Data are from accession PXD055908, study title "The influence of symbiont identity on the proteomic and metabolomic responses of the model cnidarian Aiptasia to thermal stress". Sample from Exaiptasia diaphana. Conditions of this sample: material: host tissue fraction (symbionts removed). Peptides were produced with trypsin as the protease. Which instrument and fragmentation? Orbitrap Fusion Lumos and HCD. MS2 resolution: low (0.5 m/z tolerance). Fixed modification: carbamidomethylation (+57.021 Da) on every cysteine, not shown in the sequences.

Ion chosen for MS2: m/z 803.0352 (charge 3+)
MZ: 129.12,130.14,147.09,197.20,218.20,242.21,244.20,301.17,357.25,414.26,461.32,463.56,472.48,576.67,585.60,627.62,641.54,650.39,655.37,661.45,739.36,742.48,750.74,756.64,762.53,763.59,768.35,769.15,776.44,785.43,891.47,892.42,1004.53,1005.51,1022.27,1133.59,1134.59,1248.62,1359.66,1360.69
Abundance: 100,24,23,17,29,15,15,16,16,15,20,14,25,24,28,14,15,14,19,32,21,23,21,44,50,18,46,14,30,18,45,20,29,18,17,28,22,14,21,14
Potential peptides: not identified